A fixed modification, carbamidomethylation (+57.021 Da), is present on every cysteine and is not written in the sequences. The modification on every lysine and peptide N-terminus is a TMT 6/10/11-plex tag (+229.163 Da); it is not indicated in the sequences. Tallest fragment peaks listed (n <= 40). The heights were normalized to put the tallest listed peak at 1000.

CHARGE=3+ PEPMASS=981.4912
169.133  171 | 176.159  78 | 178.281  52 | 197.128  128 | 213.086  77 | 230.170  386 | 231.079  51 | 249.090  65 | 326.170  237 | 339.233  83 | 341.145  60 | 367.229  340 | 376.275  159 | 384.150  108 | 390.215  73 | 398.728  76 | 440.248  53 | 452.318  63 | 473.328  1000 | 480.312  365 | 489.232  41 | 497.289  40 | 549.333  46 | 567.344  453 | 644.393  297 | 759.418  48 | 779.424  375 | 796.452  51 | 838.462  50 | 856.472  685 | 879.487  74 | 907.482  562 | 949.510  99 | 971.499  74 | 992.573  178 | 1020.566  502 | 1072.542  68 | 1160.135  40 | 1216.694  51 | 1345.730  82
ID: HISPDQLPVEYGGTM[+15.9949]TDPDGNPK (prob. 0.99)
Elemental formula: C122[13C]8H202N30[15N]2O43S; Monoisotopic mass: 2941.4533 Da; Error: -0.5 ppm; Cleavages seen: 15 of 22; Protein: SEC14-like protein 2 (Sec14l2, Q99J08); Location: 231-253; Organism: Mus musculus; Stretches of unproven order: P4-D5, P8-V9, Y11-M15, G20-N21
Ions assigned:
y1+: 376.275
y2+: 473.328
y4+: 644.393
y5+: 759.418
y6+: 856.472
y7+: 971.499
y8+: 1072.542
b1+: 367.229
b2+: 480.312
b3+: 567.344
b5+: 779.424
b5++: 390.215
b6+: 907.482
b7+: 1020.566
b9+: 1216.694
b10+: 1345.730
y6-H2O+: 838.462
b3-H2O+: 549.333
a1+: 339.233
a2+: 452.318
a6+: 879.487
a7+: 992.573
int PV-CO: 169.133
int PV: 197.128
int PD: 213.086
int TM[+15.9949]-H2O: 231.079
int TM[+15.9949]: 249.090
int PVE: 326.170
int PDQ: 341.145
int PDGN: 384.150
int PVEY: 489.232
tag ion: 230.170

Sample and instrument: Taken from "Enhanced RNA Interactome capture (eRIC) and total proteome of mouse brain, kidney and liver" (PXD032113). The sample under study is from Mus musculus. Sample conditions: strain: C57BL/6J; genotype: wild type. The digest was prepared with trypsin. The mass spectrometer was Orbitrap Fusion Lumos.